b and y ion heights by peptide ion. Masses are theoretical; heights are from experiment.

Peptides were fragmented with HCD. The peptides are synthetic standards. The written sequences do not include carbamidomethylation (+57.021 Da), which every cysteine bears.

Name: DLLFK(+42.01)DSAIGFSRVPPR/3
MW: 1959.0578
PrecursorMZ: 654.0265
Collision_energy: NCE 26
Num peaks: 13
229.118 270 b2
342.202 150 b3
356.217 10 y6^2+
369.224 20 y3
458.262 40 y8^2+
489.271 20 b4
514.804 10 y9^2+
550.322 30 y10^2+
593.838 160 y11^2+
651.352 480 y12^2+
736.404 689 y13^2+
809.939 999 y14^2+
866.481 360 y15^2+

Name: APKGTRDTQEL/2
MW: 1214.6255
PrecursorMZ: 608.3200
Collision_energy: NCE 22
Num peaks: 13
169.097 90 b2
261.145 30 y2
297.192 140 b3
478.251 200 b9^2+
490.251 60 y4
524.275 999 y9^2+
542.773 899 b10^2+
572.801 500 y10^2+
726.389 90 b7
827.437 40 b8
862.427 40 y7
919.448 360 y8
1047.543 140 y9

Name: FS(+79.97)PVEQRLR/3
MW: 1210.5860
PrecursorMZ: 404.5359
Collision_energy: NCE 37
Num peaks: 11
175.119 999 y1
222.656 30 y3^2+
286.685 949 y4^2+
288.203 320 y2
315.074 100 b2
351.206 330 y5^2+
400.741 899 y6^2+
449.267 999 y7^2+
572.363 130 y4
701.405 250 y5
800.474 150 y6

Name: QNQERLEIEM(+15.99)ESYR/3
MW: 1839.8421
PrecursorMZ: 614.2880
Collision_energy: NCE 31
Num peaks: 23
175.119 295 y1
243.109 229 b2
338.182 213 y2
351.150 147 y5^2+
415.671 115 y6^2+
425.214 737 y3
449.723 98 b7^2+
472.213 115 y7^2+
554.257 966 y4
570.786 16 b9^2+
593.276 33 y9^2+
671.327 360 y10^2+
701.292 934 y5
735.848 573 y11^2+
769.395 33 b6
799.878 917 y12^2+
830.335 999 y6
856.899 704 y13^2+
898.438 262 b7
943.419 393 y7
1011.522 82 b8
1072.462 82 y8
1140.564 33 b9

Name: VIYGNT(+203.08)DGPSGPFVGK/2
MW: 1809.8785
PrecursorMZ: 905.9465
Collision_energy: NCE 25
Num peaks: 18
147.113 60 y1
204.134 999 y2
213.160 589 b2
303.203 170 y3
376.223 200 b3
433.245 100 b4
450.271 20 y4
547.324 160 y5
604.345 260 y6
689.828 360 y12^2+
691.377 40 y7
788.430 290 y8
799.870 10 y14^2+
845.452 869 y9
960.479 460 y10
1378.649 70 y12
1435.670 40 y13
1598.733 30 y14

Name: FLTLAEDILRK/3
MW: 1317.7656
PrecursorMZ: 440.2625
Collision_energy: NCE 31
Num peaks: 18
147.113 80 y1
261.160 170 b2
265.195 60 y4^2+
303.214 60 y2
322.708 30 y5^2+
362.207 40 b3
387.229 50 y6^2+
416.298 170 y3
422.748 330 y7^2+
479.290 240 y8^2+
529.382 190 y4
529.814 559 y9^2+
586.356 130 y10^2+
644.409 320 y5
773.452 350 y6
844.489 999 y7
957.573 130 y8
1058.620 20 y9

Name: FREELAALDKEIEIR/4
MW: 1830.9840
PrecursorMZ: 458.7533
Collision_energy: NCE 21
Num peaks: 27
175.119 10 y1
281.635 40 b4^2+
288.203 70 y2
304.177 10 b2
338.177 70 b5^2+
339.198 40 y8^3+
362.877 70 y9^3+
373.695 90 b6^2+
386.556 80 y10^3+
394.237 40 y6^2+
409.214 30 b7^2+
417.246 50 y3
424.250 20 y11^3+
451.751 240 y7^2+
508.293 490 y8^2+
530.330 30 y4
543.811 999 y9^2+
562.262 280 b4
579.330 589 y10^2+
635.872 40 y11^2+
651.838 40 b11^2+
659.372 40 y5
675.346 300 b5
746.383 150 b6
787.467 10 y6
817.420 50 b7
902.494 20 y7

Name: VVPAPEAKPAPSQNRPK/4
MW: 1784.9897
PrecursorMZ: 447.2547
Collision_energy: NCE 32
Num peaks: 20
199.144 280 b2
244.166 50 y2
413.730 490 y7^2+
449.249 50 y8^2+
473.928 659 y13^3+
497.607 70 y14^3+
497.775 330 y9^2+
514.310 80 y4
529.958 40 y15^3+
561.823 110 y10^2+
597.341 160 y11^2+
642.368 80 y5
661.862 150 y12^2+
710.389 649 y13^2+
729.400 120 y6
745.907 120 y14^2+
826.453 390 y7
897.490 70 y8
994.543 999 y9
1193.675 30 y11

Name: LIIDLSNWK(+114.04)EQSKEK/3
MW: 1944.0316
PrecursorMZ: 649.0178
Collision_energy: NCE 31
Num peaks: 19
147.113 40 y1
227.175 250 b2
276.155 40 y2
404.250 30 y3
455.286 20 b4
491.282 50 y4
588.804 30 y8^2+
619.341 40 y5
645.826 70 y9^2+
689.341 180 y10^2+
745.884 270 y11^2+
748.384 90 y6
803.397 400 y12^2+
859.939 999 y13^2+
916.481 100 y14^2+
990.521 80 y7
1176.601 40 y8
1290.644 30 y9
1377.676 30 y10

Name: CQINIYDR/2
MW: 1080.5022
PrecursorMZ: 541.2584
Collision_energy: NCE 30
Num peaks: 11
175.119 190 y1
289.096 619 b2
290.146 70 y2
402.181 130 b3
453.209 340 y3
516.224 40 b4
566.293 200 y4
629.308 30 b5
680.336 799 y5
793.420 999 y6
921.479 80 y7

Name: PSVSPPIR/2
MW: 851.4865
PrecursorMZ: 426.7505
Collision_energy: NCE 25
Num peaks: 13
175.119 50 y1
185.092 470 b2
241.658 40 y4^2+
284.160 180 b3
285.174 30 y5^2+
371.193 190 b4
385.256 50 y3
468.245 10 b5
482.309 689 y4
569.341 999 y5
668.409 769 y6
678.382 20 b7
755.441 969 y7

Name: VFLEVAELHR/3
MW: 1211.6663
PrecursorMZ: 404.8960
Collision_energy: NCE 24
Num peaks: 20
156.593 10 y2^2+
175.119 180 y1
213.135 40 y3^2+
247.144 440 b2
277.656 20 y4^2+
312.178 220 y2
313.174 140 y5^2+
360.228 30 b3
362.709 360 y6^2+
425.262 270 y3
427.230 280 y7^2+
483.772 889 y8^2+
489.271 70 b4
554.305 410 y4
557.306 380 y9^2+
588.339 20 b5
625.342 969 y5
724.410 999 y6
853.453 629 y7
966.537 40 y8

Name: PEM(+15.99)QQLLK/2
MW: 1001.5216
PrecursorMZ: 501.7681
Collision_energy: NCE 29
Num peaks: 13
147.113 999 y1
227.103 809 b2
260.197 595 y2
373.281 190 y3
374.138 357 b3
453.242 95 y7^2+
502.197 166 b4
629.398 262 y5
630.255 738 b5
743.339 666 b6
776.433 904 y6
856.423 143 b7
905.476 928 y7

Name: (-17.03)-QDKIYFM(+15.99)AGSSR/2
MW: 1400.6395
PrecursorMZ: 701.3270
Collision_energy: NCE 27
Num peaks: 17
175.119 70 y1
262.151 40 y2
349.183 40 y3
355.161 210 b3
406.204 150 y4
468.245 799 b4
477.242 250 y5
524.250 20 y9^2+
588.298 160 y10^2+
624.277 260 y6
631.309 310 b5
771.345 579 y7
778.377 90 b6
925.412 40 b7
934.409 999 y8
996.450 20 b8
1047.493 200 y9